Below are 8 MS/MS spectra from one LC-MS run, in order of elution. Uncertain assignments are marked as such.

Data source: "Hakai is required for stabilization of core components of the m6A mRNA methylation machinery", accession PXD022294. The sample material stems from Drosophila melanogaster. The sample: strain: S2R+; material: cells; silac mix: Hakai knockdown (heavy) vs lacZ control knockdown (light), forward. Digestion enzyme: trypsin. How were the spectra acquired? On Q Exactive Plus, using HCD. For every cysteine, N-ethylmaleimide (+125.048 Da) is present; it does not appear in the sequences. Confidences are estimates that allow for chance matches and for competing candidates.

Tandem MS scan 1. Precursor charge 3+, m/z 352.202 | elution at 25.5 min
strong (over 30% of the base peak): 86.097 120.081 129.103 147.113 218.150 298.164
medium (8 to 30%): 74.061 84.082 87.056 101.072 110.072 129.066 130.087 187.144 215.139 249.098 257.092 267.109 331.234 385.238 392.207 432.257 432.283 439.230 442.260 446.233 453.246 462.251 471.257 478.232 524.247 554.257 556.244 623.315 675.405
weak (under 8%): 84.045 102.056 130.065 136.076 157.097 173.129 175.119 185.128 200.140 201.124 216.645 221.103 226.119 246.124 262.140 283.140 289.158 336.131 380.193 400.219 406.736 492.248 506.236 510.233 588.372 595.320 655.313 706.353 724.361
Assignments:
  147.113 y_1 +K
  74.061 y_1^2+
  218.150 y_2 +A
  331.234 y_3 +I
  432.283 y_4 +T
  216.645 y_4^2+
  588.372 y_6 +GV
  675.405 y_7 +S
  406.736 y_8^2+ +H
  471.257 y_9^2+ +E
  380.193 b_3 +LEH
  524.247 b_5 +SG
  623.315 b_6 +V
  724.361 b_7 +T
  129.103 y_1-18
  130.087 y_1-17
  200.140 y_2-18
  201.124 y_2-17
  462.251 y_9-18^2+
  506.236 b_5-18
  706.353 b_7-18
  215.139 a_2
  595.320 a_6
  157.097 internal-GV
  185.128 internal-IA
  249.098 internal-EH-18
  267.109 internal-EH
  84.045 immonium E-18
  84.082 immonium K-17
  86.097 immonium L/I
  102.056 immonium E
  110.072 immonium H
Suggested sequence: LEHSGVTIAK
Probability: 99%
Not ruled out: none close

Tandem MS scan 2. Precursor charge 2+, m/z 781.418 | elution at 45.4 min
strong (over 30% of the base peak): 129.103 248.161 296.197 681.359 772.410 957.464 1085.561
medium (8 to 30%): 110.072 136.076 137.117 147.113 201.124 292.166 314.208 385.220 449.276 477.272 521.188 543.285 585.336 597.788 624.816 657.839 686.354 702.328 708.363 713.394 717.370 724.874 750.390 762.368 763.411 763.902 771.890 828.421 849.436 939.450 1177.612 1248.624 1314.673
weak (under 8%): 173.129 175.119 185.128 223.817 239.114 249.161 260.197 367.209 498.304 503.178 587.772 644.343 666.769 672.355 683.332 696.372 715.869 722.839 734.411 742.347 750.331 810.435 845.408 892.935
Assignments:
  147.113 y_1 +K
  248.161 y_2 +T
  385.220 y_3 +H
  498.304 y_4 +L
  585.336 y_5 +S
  713.394 y_6 +Q
  828.421 y_7 +D
  957.464 y_8 +E
  1085.561 y_9 +K
  543.285 y_9^2+
  1248.624 y_10 +Y
  624.816 y_10^2+
  681.359 y_11^2+ +L
  724.874 y_12^2+ +S
  201.124 b_2 +LS
  314.208 b_3 +L
  477.272 b_4 +Y
  734.411 b_6 +KE
  849.436 b_7 +D
  1177.612 b_10 +QSL
  1314.673 b_11 +H
  657.839 b_11^2+
  708.363 b_12^2+ +T
  129.103 y_1-18
  367.209 y_3-18
  696.372 y_6-17
  939.450 y_8-18
  672.355 y_11-18^2+
  715.869 y_12-18^2+
  296.197 b_3-18
  173.129 a_2
  449.276 a_4
  772.410 precursor-18^2+
  239.114 internal-HT
  292.166 internal-YK
  110.072 immonium H
  136.076 immonium Y
Suggested sequence: LSLYKEDQSLHTK
Probability: 99%
Not ruled out: none close

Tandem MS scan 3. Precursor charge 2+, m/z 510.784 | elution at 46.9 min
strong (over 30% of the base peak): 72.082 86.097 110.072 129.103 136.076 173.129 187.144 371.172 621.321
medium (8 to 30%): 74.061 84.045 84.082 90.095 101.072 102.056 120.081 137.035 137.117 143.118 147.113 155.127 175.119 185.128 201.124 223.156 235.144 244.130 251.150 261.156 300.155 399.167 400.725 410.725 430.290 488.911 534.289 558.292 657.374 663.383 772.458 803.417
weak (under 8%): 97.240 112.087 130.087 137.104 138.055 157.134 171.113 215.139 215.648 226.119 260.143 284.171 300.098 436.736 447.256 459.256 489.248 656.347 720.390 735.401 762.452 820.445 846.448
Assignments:
  175.119 y_1 +R
  430.290 y_3 +VR
  820.445 y_6 +FQD
  410.725 y_6^2+
  201.124 b_2 +SI
  846.448 b_7
  656.347 y_5-17
  803.417 y_6-17
  173.129 a_2
  72.082 immonium V
  84.045 immonium Q-17
  86.097 immonium L/I
  101.072 immonium Q
  112.087 immonium R-17
  120.081 immonium F
Suggested sequence: SIFQDVRR
Probability: 80%
Not ruled out: none close

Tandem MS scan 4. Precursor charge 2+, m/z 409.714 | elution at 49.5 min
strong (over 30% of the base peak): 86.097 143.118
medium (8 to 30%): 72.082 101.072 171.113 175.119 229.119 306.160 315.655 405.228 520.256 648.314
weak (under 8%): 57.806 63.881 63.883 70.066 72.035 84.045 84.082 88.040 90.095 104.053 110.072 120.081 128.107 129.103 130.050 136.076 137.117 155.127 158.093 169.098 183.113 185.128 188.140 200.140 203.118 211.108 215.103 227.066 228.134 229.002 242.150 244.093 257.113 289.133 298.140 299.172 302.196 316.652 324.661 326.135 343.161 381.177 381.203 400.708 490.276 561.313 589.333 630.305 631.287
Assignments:
  175.119 y_1 +R
  306.160 y_2 +M
  405.228 y_3 +V
  520.256 y_4 +D
  648.314 y_5 +Q
  324.661 y_5^2+
  381.203 y_6^2+ +L
  171.113 b_2 +GL
  299.172 b_3 +Q
  158.093 y_1-17
  289.133 y_2-17
  630.305 y_5-18
  631.287 y_5-17
  315.655 y_5-18^2+
  143.118 a_2
  400.708 precursor-18^2+
  215.103 internal-DV
  242.150 internal-LQ
  244.093 internal-QD
  343.161 internal-QDV
  72.082 immonium V
  84.045 immonium Q-17
  86.097 immonium L/I
  88.040 immonium D
  101.072 immonium Q
  104.053 immonium M
Suggested sequence: GLQDVMR
Probability: 99%
Not ruled out: none close

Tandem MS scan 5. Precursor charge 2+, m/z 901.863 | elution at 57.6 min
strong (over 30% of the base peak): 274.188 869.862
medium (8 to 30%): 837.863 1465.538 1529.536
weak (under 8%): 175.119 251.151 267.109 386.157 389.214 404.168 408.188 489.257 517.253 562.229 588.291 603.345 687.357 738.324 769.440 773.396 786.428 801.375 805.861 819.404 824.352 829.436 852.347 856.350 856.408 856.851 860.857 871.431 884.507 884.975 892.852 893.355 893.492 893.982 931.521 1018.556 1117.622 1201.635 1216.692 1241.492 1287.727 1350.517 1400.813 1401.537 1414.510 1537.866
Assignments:
  175.119 y_1 +R
  274.188 y_2 +V
  389.214 y_3 +D
  1241.492 y_10
  562.229 b_4
  1414.510 b_11
  1529.536 b_12 +D
  1350.517 b_11-64
  1465.538 b_12-64
  869.862 precursor-64^2+
  892.852 precursor-18^2+
  893.355 precursor-17^2+
Suggested sequence: M[Oxidation]REEGFM[Oxidation]CGTDDVR
Probability: 90%
Not ruled out: none close

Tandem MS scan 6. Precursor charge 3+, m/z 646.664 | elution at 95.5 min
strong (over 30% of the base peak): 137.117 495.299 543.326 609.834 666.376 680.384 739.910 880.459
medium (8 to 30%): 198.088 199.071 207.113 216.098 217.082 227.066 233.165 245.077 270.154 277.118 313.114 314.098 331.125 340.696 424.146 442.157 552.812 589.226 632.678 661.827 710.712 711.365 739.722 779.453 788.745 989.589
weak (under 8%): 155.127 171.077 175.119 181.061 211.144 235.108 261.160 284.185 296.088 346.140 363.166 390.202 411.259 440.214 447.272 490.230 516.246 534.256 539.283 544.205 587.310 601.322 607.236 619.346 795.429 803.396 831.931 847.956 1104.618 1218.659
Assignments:
  175.119 y_1 +R
  543.326 y_5
  680.384 y_6 +H
  340.696 y_6^2+
  779.453 y_7 +V
  989.589 y_9 +PL
  495.299 y_9^2+
  1104.618 y_10 +D
  552.812 y_10^2+
  1218.659 y_11 +N
  609.834 y_11^2+
  666.376 y_12^2+ +I
  739.910 y_13^2+ +F
  245.077 b_2 +ED
  607.236 b_5 +SQF
  601.322 y_11-17^2+
  795.429 y_14-17^2+
  227.066 b_2-18
  314.098 b_3-18
  442.157 b_4-18
  589.226 b_5-18
  217.082 a_2
  198.088 internal-SQ-18
  211.144 internal-PL
  216.098 internal-SQ
  233.165 internal-FI-28
  261.160 internal-FI
  313.114 internal-DSQ-18
  331.125 internal-DSQ
  363.166 internal-SQF
  440.214 internal-INDP
  447.272 internal-PLVH
  490.230 internal-FIND
Suggested sequence: EDSQFINDPLVHPSIAR
Probability: 99%
Not ruled out: none close

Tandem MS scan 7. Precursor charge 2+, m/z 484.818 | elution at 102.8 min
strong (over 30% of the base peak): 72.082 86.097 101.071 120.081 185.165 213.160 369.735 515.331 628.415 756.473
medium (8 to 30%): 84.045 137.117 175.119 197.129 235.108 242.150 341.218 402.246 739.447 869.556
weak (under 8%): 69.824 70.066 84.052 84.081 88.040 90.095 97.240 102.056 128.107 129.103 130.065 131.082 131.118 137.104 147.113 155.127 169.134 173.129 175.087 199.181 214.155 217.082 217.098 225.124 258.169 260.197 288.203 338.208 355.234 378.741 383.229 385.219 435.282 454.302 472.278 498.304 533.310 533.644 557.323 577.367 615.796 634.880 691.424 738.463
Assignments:
  175.119 y_1 +R
  288.203 y_2 +L
  402.246 y_3 +N
  515.331 y_4 +L
  258.169 y_4^2+
  628.415 y_5 +I
  756.473 y_6 +Q
  378.741 y_6^2+
  869.556 y_7 +L
  435.282 y_7^2+
  213.160 b_2 +VL
  341.218 b_3 +Q
  454.302 b_4 +I
  385.219 y_3-17
  498.304 y_4-17
  739.447 y_6-17
  185.165 a_2
  214.155 internal-LQ-28
  242.150 internal-LQ
  355.234 internal-LQI
  72.082 immonium V
  84.045 immonium Q-17
  86.097 immonium L/I
  101.071 immonium Q
Suggested sequence: VLQILNLR
Probability: 99%
Not ruled out: none close

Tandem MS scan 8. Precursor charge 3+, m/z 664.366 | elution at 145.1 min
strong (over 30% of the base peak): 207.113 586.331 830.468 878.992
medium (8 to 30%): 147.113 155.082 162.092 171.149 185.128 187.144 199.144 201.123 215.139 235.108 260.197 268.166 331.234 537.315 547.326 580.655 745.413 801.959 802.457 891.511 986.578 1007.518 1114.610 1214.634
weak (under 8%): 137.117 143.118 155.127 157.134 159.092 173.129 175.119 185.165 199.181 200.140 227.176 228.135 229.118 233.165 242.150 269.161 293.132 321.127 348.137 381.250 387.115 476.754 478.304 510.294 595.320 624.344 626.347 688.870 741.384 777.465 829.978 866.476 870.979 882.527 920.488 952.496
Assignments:
  147.113 y_1 +K
  260.197 y_2 +L
  331.234 y_3 +A
  478.304 y_4 +F
  777.465 y_6 +LW
  891.511 y_7 +N
  624.344 y_10^2+ +NNK
  688.870 y_11^2+ +E
  745.413 y_12^2+ +L
  801.959 y_13^2+ +L
  830.468 y_14^2+ +G
  878.992 y_15^2+ +P
  586.331 y_15^3+
  235.108 b_2 +SF
  207.113 a_2
  155.082 internal-PG
  157.134 internal-AL-28
  185.128 internal-AL
  199.181 internal-LL-28
  200.140 internal-NL-28
  227.176 internal-LL
  228.135 internal-NL
  268.166 internal-PGL
  381.250 internal-PGLL
  510.294 internal-PGLLE
  159.092 immonium W
  802.457 y_13^2+ isotope
Suggested sequence: SFPGLLENNKNLWFALK
Probability: 99%
Not ruled out: none close